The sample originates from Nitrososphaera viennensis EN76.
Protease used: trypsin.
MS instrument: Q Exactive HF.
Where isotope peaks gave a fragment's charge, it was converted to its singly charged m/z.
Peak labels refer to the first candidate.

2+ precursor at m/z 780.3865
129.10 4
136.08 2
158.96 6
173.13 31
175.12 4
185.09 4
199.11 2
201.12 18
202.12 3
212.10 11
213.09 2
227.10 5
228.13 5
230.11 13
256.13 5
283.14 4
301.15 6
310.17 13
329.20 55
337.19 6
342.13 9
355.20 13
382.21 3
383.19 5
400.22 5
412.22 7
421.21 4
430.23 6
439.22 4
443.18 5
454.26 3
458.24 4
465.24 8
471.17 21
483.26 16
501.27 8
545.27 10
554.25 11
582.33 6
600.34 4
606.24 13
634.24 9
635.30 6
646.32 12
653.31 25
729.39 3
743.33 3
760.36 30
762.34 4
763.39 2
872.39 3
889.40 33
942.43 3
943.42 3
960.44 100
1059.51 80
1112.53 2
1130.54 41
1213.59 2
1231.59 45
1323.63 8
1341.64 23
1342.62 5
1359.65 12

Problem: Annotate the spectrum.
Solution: 175.12: y1 +R, 329.20: y3 +PG, 458.24: y4 +E, 545.27: y5 +S, 646.32: y6 +T, 760.36: y7 +N, 889.40: y8 +E, 960.44: y9 +A, 1059.51: y10 +V, 1130.54: y11 +A, 1359.65: y13 +QT, 201.12: b2 +TV, 430.23: b4 +QT, 501.27: b5 +A, 600.34: b6 +V, 1231.59: b12, 743.33: y7-NH3, 942.43: y9-H2O, 943.42: y9-NH3, 1112.53: y11-H2O, 1341.64: y13-H2O, 1342.62: y13-NH3, 412.22: b4-H2O, 483.26: b5-H2O, 582.33: b6-H2O, 173.13: a2, 199.11: EP-CO internal, 202.12: QT-CO internal, 212.10: QT-H2O internal, 227.10: EP internal, 228.13: VQ internal, 230.11: QT internal, 283.14: QTA-H2O internal, 301.15: QTA internal, 400.22: VQTA internal

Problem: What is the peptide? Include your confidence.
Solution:
- TVQTAVAENTSEPGR (0.99)

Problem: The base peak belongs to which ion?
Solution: The signal at m/z 960.44 corresponds to y9, namely the last 9 residues (AENTSEPGR), charge 1+.